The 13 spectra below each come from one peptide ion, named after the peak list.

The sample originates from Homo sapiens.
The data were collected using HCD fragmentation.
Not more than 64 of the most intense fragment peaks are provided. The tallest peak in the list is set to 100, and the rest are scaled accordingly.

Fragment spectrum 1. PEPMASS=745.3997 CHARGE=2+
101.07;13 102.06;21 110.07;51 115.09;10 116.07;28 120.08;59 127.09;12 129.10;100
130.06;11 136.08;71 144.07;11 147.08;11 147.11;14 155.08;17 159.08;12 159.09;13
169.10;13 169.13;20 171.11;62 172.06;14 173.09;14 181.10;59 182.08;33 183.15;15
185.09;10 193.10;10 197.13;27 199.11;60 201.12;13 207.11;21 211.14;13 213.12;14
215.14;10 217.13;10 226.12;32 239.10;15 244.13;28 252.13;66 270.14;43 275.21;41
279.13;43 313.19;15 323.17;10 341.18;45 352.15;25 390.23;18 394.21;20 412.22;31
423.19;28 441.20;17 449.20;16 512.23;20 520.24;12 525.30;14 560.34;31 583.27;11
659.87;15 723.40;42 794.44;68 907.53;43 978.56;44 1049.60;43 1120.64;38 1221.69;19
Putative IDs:
* (ac)-EPTAAAIAYGLDKK	very high, 99%
PTMs: acetylation on the N-terminus; Measured neutral mass: 1488.785 Da
Ions assigned: 147.11 (y1) | 275.21 (y2) | 390.23 (y3) | 560.34 (y5) | 723.40 (y6) | 794.44 (y7) | 907.53 (y8) | 978.56 (y9) | 1049.60 (y10) | 525.30 (y10++) | 1120.64 (y11) | 1221.69 (y12) | 659.87 (y13++) | 172.06 (b1) | 441.20 (b4) | 512.23 (b5) | 583.27 (b6) | 129.10 (y1-H2O) | 352.15 (b3-H2O) | 423.19 (b4-H2O) | 144.07 (a1) | 226.12 (int. TAA-H2O) | 244.13 (int. TAA) | 252.13 (int. PTA-H2O) | 270.14 (int. PTA) | 341.18 (int. PTAA) | 412.22 (int. PTAAA) | 449.20 (int. YGLD) | 102.06 (imm. E) | 136.08 (imm. Y)

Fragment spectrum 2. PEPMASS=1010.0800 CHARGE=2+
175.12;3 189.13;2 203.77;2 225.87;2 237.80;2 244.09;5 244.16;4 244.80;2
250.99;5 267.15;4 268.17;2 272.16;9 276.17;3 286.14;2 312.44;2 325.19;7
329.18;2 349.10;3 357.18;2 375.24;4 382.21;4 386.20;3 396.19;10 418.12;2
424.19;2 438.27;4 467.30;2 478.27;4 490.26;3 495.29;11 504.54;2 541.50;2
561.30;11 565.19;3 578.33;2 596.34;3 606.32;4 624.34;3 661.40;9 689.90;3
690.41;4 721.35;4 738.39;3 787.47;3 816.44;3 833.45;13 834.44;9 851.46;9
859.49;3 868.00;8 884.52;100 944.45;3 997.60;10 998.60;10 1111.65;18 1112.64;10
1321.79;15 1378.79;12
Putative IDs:
* RKEGGLGPLNIPLLADVTR	high, 90%
PTMs: none; Measured neutral mass: 2018.145 Da
Ions assigned: 175.12 (y1) | 276.17 (y2) | 375.24 (y3) | 490.26 (y4) | 561.30 (y5) | 787.47 (y7) | 884.52 (y8) | 997.60 (y9) | 1111.65 (y10) | 1321.79 (y12) | 661.40 (y12++) | 1378.79 (y13) | 689.90 (y13++) | 868.00 (y17++) | 624.34 (b6-NH3) | 244.09 (int. EGG) | 268.17 (int. LGP) | 286.14 (int. ADV) | 325.19 (int. PLN) | 357.18 (int. EGGL) | 382.21 (int. GPLN) | 438.27 (int. PLNI) | 690.41 (y13++ isotope) | 998.60 (y9 isotope)

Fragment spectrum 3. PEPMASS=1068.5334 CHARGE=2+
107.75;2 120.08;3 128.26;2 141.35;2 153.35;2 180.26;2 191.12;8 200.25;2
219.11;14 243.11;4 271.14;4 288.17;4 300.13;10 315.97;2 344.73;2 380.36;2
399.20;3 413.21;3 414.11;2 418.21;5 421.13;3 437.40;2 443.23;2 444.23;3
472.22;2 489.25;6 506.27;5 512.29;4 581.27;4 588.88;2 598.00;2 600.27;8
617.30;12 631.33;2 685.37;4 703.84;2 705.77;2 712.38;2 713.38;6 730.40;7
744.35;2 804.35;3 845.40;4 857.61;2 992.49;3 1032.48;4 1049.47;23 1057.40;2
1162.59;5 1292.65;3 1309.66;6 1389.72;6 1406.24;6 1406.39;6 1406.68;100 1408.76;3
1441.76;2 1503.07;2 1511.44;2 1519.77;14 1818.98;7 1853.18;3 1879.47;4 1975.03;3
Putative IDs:
* AFVGNQLPFIGFTYYREN	high, 90%
PTMs: none; Measured neutral mass: 2135.052 Da
Ions assigned: 418.21 (y3) | 581.27 (y4) | 1049.47 (y8) | 1406.68 (y11) | 703.84 (y11++) | 1519.77 (y12) | 219.11 (b2) | 489.25 (b5) | 617.30 (b6) | 730.40 (b7) | 472.22 (b5-NH3) | 600.27 (b6-NH3) | 712.38 (b7-H2O) | 191.12 (a2) | 243.11 (int. NQ) | 271.14 (int. VGN) | 300.13 (int. GNQ) | 399.20 (int. VGNQ) | 413.21 (int. GNQL) | 120.08 (imm. F)

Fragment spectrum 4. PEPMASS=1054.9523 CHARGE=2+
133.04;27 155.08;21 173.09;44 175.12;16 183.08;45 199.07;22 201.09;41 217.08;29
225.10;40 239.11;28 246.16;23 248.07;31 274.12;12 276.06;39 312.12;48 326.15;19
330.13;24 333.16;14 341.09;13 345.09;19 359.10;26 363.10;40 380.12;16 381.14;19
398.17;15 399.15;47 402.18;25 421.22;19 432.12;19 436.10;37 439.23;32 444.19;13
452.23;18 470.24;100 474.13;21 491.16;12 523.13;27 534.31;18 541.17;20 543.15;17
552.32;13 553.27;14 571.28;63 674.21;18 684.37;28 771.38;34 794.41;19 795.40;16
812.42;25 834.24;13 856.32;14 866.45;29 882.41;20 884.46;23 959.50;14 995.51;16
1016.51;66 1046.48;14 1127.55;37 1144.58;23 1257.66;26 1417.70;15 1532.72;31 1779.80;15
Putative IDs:
* EAESC(cam)DC(cam)LQGFQLTHSLGG	very high, 99%
PTMs: carbamidomethylation on C5 and carbamidomethylation on C7; Measured neutral mass: 2107.890 Da
Ions assigned: 470.24 (y5) | 571.28 (y6) | 684.37 (y7) | 812.42 (y8) | 959.50 (y9) | 1016.51 (y10) | 1144.58 (y11) | 1257.66 (y12) | 1417.70 (y13) | 1532.72 (y14) | 1779.80 (y16) | 201.09 (b2) | 330.13 (b3) | 452.23 (y5-H2O) | 553.27 (y6-H2O) | 794.41 (y8-H2O) | 795.40 (y8-NH3) | 1127.55 (y11-NH3) | 183.08 (b2-H2O) | 312.12 (b3-H2O) | 399.15 (b4-H2O) | 674.21 (b6-H2O) | 834.24 (b7-H2O) | 173.09 (a2) | 199.07 (int. ES-H2O) | 217.08 (int. ES) | 225.10 (int. HS) | 239.11 (int. TH) | 248.07 (int. SC(cam)) | 274.12 (int. C(cam)L) | 276.06 (int. C(cam)D) | 326.15 (int. THS) | 333.16 (int. QGF) | 345.09 (int. SC(cam)D-H2O) | 363.10 (int. SC(cam)D) | 402.18 (int. C(cam)LQ) | 436.10 (int. C(cam)DC(cam)) | 439.23 (int. LTHS) | 523.13 (int. SC(cam)DC(cam)) | 133.04 (imm. C(cam))

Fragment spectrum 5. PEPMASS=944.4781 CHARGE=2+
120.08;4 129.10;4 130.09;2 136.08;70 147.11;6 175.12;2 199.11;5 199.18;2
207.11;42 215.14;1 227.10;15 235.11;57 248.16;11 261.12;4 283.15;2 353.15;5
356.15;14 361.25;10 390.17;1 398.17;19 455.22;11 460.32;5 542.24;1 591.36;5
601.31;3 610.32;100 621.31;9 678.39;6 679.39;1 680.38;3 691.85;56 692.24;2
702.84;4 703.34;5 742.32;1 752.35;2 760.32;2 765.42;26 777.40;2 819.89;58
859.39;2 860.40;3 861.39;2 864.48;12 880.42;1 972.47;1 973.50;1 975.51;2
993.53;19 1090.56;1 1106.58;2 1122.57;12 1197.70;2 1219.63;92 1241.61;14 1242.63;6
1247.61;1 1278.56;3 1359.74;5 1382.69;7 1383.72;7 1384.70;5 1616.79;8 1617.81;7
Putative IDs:
* (ac)-TKSFYPEEVSSMVLTK	high, 90%
* TK(ac)SFYPEEVSSMVLTK	very low, 5%
Positional isomers that this scan does not fully resolve.
PTMs: acetylation on the N-terminus; Measured neutral mass: 1886.942 Da
Ions assigned, assuming the first: 147.11 (y1) | 248.16 (y2) | 361.25 (y3) | 460.32 (y4) | 591.36 (y5) | 678.39 (y6) | 765.42 (y7) | 864.48 (y8) | 993.53 (y9) | 1122.57 (y10) | 1219.63 (y11) | 610.32 (y11++) | 1382.69 (y12) | 691.85 (y12++) | 1616.79 (y14) | 129.10 (y1-H2O) | 130.09 (y1-NH3) | 601.31 (y11-H2O++) | 199.11 (int. PE-CO) | 207.11 (int. SF-CO) | 215.14 (int. LT) | 227.10 (int. PE) | 235.11 (int. SF) | 261.12 (int. YP) | 356.15 (int. PEE) | 390.17 (int. YPE) | 398.17 (int. SFY) | 455.22 (int. PEEV) | 542.24 (int. PEEVS) | 120.08 (imm. F) | 136.08 (imm. Y)

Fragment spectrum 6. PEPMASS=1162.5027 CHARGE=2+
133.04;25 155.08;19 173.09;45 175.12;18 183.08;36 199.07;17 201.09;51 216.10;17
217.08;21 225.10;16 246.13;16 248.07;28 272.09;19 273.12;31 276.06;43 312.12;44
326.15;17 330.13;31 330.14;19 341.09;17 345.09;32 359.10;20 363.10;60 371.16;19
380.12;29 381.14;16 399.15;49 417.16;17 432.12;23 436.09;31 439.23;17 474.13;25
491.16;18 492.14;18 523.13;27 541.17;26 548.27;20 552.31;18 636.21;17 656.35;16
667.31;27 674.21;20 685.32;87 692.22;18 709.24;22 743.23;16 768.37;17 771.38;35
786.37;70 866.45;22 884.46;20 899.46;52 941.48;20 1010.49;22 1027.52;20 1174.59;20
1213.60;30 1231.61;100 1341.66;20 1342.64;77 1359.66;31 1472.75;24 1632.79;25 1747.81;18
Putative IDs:
* EAESC(cam)DC(cam)LQGFQLTHSLGGGTG	very high, 99%
PTMs: carbamidomethylation on C5 and carbamidomethylation on C7; Measured neutral mass: 2322.991 Da
Ions assigned: 548.27 (y7) | 685.32 (y8) | 786.37 (y9) | 899.46 (y10) | 1027.52 (y11) | 1174.59 (y12) | 1231.61 (y13) | 1359.66 (y14) | 1472.75 (y15) | 1632.79 (y16) | 1747.81 (y17) | 201.09 (b2) | 330.13 (b3) | 417.16 (b4) | 692.22 (b6) | 216.10 (y3-H2O) | 273.12 (y4-H2O) | 330.14 (y5-H2O) | 667.31 (y8-H2O) | 768.37 (y9-H2O) | 1010.49 (y11-NH3) | 1213.60 (y13-H2O) | 1341.66 (y14-H2O) | 1342.64 (y14-NH3) | 183.08 (b2-H2O) | 312.12 (b3-H2O) | 399.15 (b4-H2O) | 674.21 (b6-H2O) | 173.09 (a2) | 199.07 (int. ES-H2O) | 217.08 (int. ES) | 225.10 (int. HS) | 248.07 (int. SC(cam)) | 276.06 (int. C(cam)D) | 326.15 (int. THS) | 345.09 (int. SC(cam)D-H2O) | 363.10 (int. SC(cam)D) | 436.09 (int. C(cam)DC(cam)) | 439.23 (int. LTHS) | 492.14 (int. ESC(cam)D) | 523.13 (int. SC(cam)DC(cam)) | 133.04 (imm. C(cam))

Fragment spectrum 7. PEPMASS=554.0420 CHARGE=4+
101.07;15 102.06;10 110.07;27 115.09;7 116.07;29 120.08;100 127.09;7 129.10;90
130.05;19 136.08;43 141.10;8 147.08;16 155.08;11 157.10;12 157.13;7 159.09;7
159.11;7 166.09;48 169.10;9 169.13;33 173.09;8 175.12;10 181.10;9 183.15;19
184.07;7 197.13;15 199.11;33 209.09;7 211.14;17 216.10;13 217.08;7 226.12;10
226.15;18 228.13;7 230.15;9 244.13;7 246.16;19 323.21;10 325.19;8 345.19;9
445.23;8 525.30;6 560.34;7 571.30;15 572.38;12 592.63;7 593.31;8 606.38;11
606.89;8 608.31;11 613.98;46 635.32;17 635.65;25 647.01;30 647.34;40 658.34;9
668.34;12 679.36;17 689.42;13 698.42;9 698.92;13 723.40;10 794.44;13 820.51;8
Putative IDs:
* LPVQLQRAM(ox)AAEAEASREAR	high, 90%
PTMs: oxidation on M9; Measured neutral mass: 2212.139 Da
Ions assigned: 175.12 (y1) | 246.16 (y2) | 345.19 (y6++) | 445.23 (y8++) | 592.63 (y16+++) | 635.32 (y17+++) | 668.34 (y18+++) | 211.14 (b2) | 183.15 (a2) | 101.07 (imm. Q) | 102.06 (imm. E) | 635.65 (y17+++ isotope)

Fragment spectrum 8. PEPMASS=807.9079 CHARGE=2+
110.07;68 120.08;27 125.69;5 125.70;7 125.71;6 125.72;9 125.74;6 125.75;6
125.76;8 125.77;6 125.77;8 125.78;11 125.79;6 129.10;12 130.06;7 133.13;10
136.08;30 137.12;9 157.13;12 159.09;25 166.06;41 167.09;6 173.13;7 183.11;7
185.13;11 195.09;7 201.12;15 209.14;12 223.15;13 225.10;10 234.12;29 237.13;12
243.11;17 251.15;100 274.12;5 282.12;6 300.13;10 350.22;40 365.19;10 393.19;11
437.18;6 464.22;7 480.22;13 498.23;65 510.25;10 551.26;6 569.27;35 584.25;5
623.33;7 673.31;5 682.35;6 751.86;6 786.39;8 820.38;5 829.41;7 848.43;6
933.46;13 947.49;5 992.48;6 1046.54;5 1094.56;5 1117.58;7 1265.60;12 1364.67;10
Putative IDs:
* IHVC(cam)LYFIAPTGHS	very high, 99%
PTMs: carbamidomethylation on C4; Measured neutral mass: 1613.801 Da
Ions assigned: 243.11 (y2) | 300.13 (y3) | 498.23 (y5) | 569.27 (y6) | 682.35 (y7) | 829.41 (y8) | 992.48 (y9) | 1265.60 (y11) | 1364.67 (y12) | 251.15 (b2) | 350.22 (b3) | 510.25 (b4) | 623.33 (b5) | 786.39 (b6) | 933.46 (b7) | 1046.54 (b8) | 1117.58 (b9) | 225.10 (y2-H2O) | 282.12 (y3-H2O) | 480.22 (y5-H2O) | 551.26 (y6-H2O) | 223.15 (a2) | 157.13 (int. IA-CO) | 167.09 (int. GH-CO) | 185.13 (int. IA) | 195.09 (int. GH) | 209.14 (int. HV-CO) | 237.13 (int. HV) | 274.12 (int. C(cam)L) | 393.19 (int. PTGH) | 437.18 (int. C(cam)LY) | 584.25 (int. C(cam)LYF) | 110.07 (imm. H) | 120.08 (imm. F) | 136.08 (imm. Y)

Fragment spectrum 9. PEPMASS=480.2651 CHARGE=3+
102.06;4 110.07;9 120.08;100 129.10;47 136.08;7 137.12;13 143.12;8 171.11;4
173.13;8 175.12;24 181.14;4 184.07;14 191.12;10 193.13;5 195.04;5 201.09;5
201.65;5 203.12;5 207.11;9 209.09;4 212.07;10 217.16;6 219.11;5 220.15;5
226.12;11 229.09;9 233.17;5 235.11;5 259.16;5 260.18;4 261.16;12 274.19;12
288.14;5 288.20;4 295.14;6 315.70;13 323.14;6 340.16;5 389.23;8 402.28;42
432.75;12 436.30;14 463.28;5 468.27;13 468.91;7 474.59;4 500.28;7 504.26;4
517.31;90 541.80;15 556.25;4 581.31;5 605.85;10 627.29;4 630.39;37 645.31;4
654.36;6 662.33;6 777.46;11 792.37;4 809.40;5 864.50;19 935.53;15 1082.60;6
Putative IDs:
* NNKFASFIDKVR	very high, 99%
PTMs: none; Measured neutral mass: 1437.773 Da
Ions assigned: 175.12 (y1) | 274.19 (y2) | 402.28 (y3) | 201.65 (y3++) | 517.31 (y4) | 259.16 (y4++) | 630.39 (y5) | 315.70 (y5++) | 777.46 (y6) | 389.23 (y6++) | 864.50 (y7) | 432.75 (y7++) | 935.53 (y8) | 468.27 (y8++) | 1082.60 (y9) | 541.80 (y9++) | 605.85 (y10++) | 229.09 (b2) | 504.26 (b4) | 662.33 (b6) | 809.40 (b7) | 193.13 (y3-NH3++) | 500.28 (y4-NH3) | 654.36 (y11-NH3++) | 212.07 (b2-NH3) | 340.16 (b3-NH3) | 645.31 (b6-NH3) | 792.37 (b7-NH3) | 474.59 (parent-NH3+++) | 191.12 (int. FA-CO) | 207.11 (int. SF-CO) | 219.11 (int. FA) | 235.11 (int. SF) | 120.08 (imm. F)

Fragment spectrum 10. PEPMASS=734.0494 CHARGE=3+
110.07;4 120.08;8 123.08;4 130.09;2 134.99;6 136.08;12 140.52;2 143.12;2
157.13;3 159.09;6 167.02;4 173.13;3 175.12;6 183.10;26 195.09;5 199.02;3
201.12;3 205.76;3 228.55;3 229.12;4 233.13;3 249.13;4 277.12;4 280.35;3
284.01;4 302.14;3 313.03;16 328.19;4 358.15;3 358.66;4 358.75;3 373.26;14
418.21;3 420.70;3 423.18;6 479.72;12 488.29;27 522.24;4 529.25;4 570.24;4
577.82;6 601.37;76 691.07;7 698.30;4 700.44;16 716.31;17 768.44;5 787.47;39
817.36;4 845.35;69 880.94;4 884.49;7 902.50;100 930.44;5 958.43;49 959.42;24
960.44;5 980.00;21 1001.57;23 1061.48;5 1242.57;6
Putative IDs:
* (ac)-AKGHYTEGAELVDSVLDVVR	high, 90%
PTMs: acetylation on the N-terminus; Measured neutral mass: 2199.126 Da
Ions assigned: 175.12 (y1) | 373.26 (y3) | 488.29 (y4) | 601.37 (y5) | 700.44 (y6) | 787.47 (y7) | 902.50 (y8) | 1001.57 (y9) | 980.00 (y18++) | 884.49 (y8-H2O) | 195.09 (int. GH) | 201.12 (int. LD-CO) | 229.12 (int. LD) | 302.14 (int. VDS) | 328.19 (int. LVD) | 358.15 (int. GHY) | 110.07 (imm. H) | 136.08 (imm. Y)

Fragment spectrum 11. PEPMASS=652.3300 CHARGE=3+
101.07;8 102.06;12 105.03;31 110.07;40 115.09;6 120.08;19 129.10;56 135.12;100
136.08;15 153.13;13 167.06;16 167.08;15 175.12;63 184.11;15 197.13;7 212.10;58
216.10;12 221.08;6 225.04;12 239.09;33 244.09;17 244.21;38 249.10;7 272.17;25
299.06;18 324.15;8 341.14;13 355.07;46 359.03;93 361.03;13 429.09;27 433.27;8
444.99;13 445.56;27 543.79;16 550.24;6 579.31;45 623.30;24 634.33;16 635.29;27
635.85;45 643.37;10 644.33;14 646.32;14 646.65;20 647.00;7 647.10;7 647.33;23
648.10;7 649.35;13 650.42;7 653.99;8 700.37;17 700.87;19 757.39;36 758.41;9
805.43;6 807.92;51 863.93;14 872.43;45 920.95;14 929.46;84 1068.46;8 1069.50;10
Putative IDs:
* PNETNEIANANSRQQIR	very high, 99%
PTMs: none; Measured neutral mass: 1953.968 Da
Ions assigned: 175.12 (y1) | 543.79 (y9++) | 579.31 (y10++) | 635.85 (y11++) | 700.37 (y12++) | 757.39 (y13++) | 807.92 (y14++) | 872.43 (y15++) | 929.46 (y16++) | 212.10 (b2) | 341.14 (b3) | 863.93 (y15-NH3++) | 920.95 (y16-NH3++) | 184.11 (a2) | 646.32 (parent-H2O+++) | 646.65 (parent-NH3+++) | 101.07 (imm. Q) | 102.06 (imm. E) | 700.87 (y12++ isotope)

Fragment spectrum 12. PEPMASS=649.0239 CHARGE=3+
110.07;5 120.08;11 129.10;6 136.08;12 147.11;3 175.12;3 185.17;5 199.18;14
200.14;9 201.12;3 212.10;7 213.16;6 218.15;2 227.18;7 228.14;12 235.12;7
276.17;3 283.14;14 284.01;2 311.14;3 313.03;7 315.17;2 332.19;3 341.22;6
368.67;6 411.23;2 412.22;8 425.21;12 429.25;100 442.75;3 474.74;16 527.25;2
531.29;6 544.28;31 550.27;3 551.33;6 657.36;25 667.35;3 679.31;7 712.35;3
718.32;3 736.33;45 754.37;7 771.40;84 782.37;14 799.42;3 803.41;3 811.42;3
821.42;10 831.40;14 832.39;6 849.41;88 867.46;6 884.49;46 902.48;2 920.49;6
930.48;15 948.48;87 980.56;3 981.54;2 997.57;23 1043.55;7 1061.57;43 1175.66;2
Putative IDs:
* HPDTVEGLVLINIDPNAK	very high, 99%
PTMs: none; Measured neutral mass: 1944.050 Da
Ions assigned: 147.11 (y1) | 218.15 (y2) | 332.19 (y3) | 429.25 (y4) | 544.28 (y5) | 657.36 (y6) | 771.40 (y7) | 884.49 (y8) | 442.75 (y8++) | 997.57 (y9) | 235.12 (b2) | 550.27 (b5) | 679.31 (b6) | 736.33 (b7) | 368.67 (b7++) | 849.41 (b8) | 425.21 (b8++) | 948.48 (b9) | 474.74 (b9++) | 1061.57 (b10) | 531.29 (b10++) | 129.10 (y1-H2O) | 200.14 (y2-H2O) | 201.12 (y2-NH3) | 315.17 (y3-NH3) | 412.22 (y4-NH3) | 527.25 (y5-NH3) | 754.37 (y7-NH3) | 867.46 (y8-NH3) | 718.32 (b7-H2O) | 831.40 (b8-H2O) | 930.48 (b9-H2O) | 1043.55 (b10-H2O) | 821.42 (a8) | 920.49 (a9) | 185.17 (int. LV-CO) | 199.18 (int. LI-CO) | 212.10 (int. PN) | 213.16 (int. LV) | 227.18 (int. LI) | 228.14 (int. IN) | 283.14 (int. PNA) | 341.22 (int. LIN) | 110.07 (imm. H)

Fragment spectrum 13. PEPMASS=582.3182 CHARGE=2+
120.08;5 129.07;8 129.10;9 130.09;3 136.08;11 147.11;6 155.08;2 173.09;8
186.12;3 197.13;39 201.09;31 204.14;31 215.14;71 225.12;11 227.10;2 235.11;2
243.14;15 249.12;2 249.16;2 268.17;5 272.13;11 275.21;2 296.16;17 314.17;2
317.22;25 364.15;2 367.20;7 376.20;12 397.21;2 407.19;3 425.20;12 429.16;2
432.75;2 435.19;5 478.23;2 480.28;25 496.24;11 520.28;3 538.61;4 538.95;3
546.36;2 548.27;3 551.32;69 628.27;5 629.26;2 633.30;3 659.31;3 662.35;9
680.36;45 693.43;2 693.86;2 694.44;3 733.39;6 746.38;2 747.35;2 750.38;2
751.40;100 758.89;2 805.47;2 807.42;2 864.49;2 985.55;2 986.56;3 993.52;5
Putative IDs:
* (ac)-KEIAEAYLGK	high, 85%
* K(ac)EIAEAYLGK	very low, 5%
Positional isomers that this scan does not fully resolve.
PTMs: acetylation on the N-terminus; Measured neutral mass: 1162.622 Da
Ions assigned, assuming the first: 147.11 (y1) | 204.14 (y2) | 317.22 (y3) | 480.28 (y4) | 551.32 (y5) | 680.36 (y6) | 751.40 (y7) | 376.20 (y7++) | 864.49 (y8) | 432.75 (y8++) | 993.52 (y9) | 129.10 (y1-H2O) | 130.09 (y1-NH3) | 186.12 (y2-H2O) | 662.35 (y6-H2O) | 733.39 (y7-H2O) | 367.20 (y7-H2O++) | 173.09 (int. AE-CO) | 201.09 (int. AE) | 215.14 (int. EI-CO) | 225.12 (int. EI-H2O) | 235.11 (int. AY) | 243.14 (int. EI) | 272.13 (int. AEA) | 296.16 (int. EIA-H2O) | 314.17 (int. EIA) | 364.15 (int. EAY) | 435.19 (int. AEAY) | 136.08 (imm. Y)